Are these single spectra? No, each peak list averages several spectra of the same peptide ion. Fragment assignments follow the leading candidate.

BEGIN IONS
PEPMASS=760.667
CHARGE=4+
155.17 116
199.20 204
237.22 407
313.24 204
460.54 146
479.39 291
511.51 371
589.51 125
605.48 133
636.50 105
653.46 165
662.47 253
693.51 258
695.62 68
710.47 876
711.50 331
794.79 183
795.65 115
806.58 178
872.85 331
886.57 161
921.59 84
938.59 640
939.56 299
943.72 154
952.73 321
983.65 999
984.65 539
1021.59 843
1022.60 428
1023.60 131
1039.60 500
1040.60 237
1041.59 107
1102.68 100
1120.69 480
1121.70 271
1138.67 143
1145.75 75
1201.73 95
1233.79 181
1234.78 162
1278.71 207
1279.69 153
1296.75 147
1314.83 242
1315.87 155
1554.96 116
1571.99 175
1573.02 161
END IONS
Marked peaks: 983.65: y10, 710.47: b7, 1021.59: b10-H2O, 938.59: b9, 984.65: y10 iso1, 1039.60: b10, 1120.69: y11, 1022.60: b10-H2O iso1, 237.22: b2, 711.50: b7 iso1, 872.85: y17^2, 939.56: b9 iso1, 479.39: b4, 1121.70: y11 iso1, 1040.60: b10 iso1, 1278.71: b13-H2O, 313.24: y3-H2O, 794.79: y15^2, 1233.79: y12, 1234.78: y12 iso1, 886.57: y9, 1279.69: b13-H2O iso1, 1296.75: b13, 1138.67: b11, 605.48: b6-H2O, 1102.68: y11-H2O, 695.62: y21-H2O^3
Interpretation: HVLESGSIDTVGTVGILQLHPGAINSIPSK
Confidence in the match: 0.90
Close rivals: none
Modified residues: none
Chemical formula: C134H223N37O43
Explained intensity: 71%
Cleavages seen: 12 of 29
Order taken from the database: H1-V2, L3-E4, S5-S7, I8-D9, G12-T13, V14-G15, I16-Q18, G22-K30

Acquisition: Biological source: Zea mays. The fragmentation method was HCD. Fragment tolerance: 0.5 m/z.